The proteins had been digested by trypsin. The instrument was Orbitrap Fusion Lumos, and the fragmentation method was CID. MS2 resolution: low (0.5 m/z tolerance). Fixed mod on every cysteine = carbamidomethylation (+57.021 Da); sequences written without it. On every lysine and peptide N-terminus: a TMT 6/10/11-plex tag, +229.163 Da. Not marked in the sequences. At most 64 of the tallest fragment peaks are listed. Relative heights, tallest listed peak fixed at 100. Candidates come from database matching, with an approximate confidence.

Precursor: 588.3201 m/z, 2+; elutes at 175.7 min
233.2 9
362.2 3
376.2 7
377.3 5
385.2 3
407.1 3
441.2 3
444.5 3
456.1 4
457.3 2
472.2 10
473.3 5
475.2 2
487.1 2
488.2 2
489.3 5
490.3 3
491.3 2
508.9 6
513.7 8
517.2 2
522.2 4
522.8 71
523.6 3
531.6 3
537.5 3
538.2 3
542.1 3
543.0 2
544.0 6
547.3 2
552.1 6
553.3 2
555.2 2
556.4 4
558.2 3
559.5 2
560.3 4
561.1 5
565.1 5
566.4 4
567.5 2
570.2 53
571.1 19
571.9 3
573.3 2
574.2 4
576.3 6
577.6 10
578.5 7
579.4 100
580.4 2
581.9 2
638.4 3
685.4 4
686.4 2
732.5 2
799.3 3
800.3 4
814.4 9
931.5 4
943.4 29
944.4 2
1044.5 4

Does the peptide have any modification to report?
None to report.

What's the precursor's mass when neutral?
1174.626 Da. Working: subtract the proton mass 1.00728 from the m/z, then multiply by 2.

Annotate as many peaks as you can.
[(233.2, "y2+ +TI"), (362.2, "y3+ +E"), (475.2, "y4+ +L"), (472.2, "b2+ +EI"), (814.4, "b6+"), (943.4, "b7+ +E"), (1044.5, "b8+ +T"), (799.3, "y8-H2O+"), (579.4, "p-H2O++"), (944.4, "b7+ isotope")]

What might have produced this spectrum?
- EIDGGLETI | confident

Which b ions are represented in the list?
b2, b6, b7 and b8.

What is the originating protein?
Electron transfer flavoprotein subunit beta (Etfb, Q68FU3), residues 165 to 173.

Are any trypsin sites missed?
It has none.